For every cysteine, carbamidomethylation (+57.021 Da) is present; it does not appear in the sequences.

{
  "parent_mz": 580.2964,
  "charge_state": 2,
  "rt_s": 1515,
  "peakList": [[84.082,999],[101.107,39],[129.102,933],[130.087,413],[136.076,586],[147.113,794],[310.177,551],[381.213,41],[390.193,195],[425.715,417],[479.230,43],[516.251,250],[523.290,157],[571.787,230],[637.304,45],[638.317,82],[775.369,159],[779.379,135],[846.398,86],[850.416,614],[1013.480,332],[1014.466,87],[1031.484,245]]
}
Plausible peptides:
1. KGQAHDAAAYK (confidence 99%)
Molecular formula: C50H78N16O16; Calculated monoisotopic mass: 1158.5782 Da; Intensity explained: 100%; Bond coverage: 8 of 10; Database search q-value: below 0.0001; Protein match: Malate synthase G (glcB, Q88QX8); Protein positions: 72-82; Protein's organism: Pseudomonas putida; Residues the ladder does not order: G2-Q3
What each peak is:
84.082  imm(K-17)
101.107  a1
129.102  y1-18
130.087  y1-17
136.076  imm(Y)
147.113  y1
310.177  y2
381.213  y3
390.193  b8^2
425.715  b9^2
479.230  y9-17^2
516.251  y10^2
523.290  y5
571.787  prec-17^2
637.304  b6
638.317  y6
775.369  y7
779.379  b8
846.398  y8
850.416  b9
1013.480  b10
1014.466  y10-17
1031.484  y10

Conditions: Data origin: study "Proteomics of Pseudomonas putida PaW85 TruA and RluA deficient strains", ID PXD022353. Organism(s): Pseudomonas putida KT2440. Recorded for this sample: strain: PaW85 (KT2440 isogenic); material: whole cells; genotype: truA deletion; medium: M9 glucose + casamino acids; time: mid-log phase. Digestion protease: trypsin. Instrument for these spectra: LTQ Orbitrap XL.